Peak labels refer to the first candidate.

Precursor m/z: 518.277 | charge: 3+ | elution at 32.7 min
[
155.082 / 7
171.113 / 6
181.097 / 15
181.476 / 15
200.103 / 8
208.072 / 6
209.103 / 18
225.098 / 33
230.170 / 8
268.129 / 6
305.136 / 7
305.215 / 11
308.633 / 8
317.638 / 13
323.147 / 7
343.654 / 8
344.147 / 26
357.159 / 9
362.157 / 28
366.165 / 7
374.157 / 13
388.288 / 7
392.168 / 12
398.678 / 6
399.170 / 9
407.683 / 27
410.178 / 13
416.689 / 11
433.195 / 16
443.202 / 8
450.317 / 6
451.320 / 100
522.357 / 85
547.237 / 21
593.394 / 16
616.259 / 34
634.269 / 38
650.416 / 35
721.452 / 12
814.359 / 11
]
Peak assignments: internal-AGA = 200.103 | internal-HA = 209.103 | b2 = 225.098 | whole tag = 305.215 | b6-18(2+) = 308.633 | b6(2+) = 317.638 | internal-HAN = 323.147 | b3-18 = 344.147 | b7-18(2+) = 357.159 | b3 = 362.157 | b7(2+) = 366.165 | b8-18(2+) = 407.683 | internal-HANS = 410.178 | b8(2+) = 416.689 | b4 = 433.195 | b9-18(2+) = 443.202 | y1 = 451.320 | y2 = 522.357 | b5 = 547.237 | y3 = 593.394 | b6-18 = 616.259 | b6 = 634.269 | y4 = 650.416 | y5 = 721.452 | b8-18 = 814.359
Potential peptides:
  SHHANSPTAGAAK(tmtpro) [very high, 99%]
Formula: C59[13C]7H106N20[15N]2O21
Bond coverage: 11 of 12
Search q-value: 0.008
Observed mass: 1551.809 Da

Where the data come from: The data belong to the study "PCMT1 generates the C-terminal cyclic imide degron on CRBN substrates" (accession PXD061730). The study's record names Homo sapiens and Mus musculus. Peptides were produced with trypsin as the protease. The instrument was Orbitrap Eclipse, and the fragmentation method was HCD.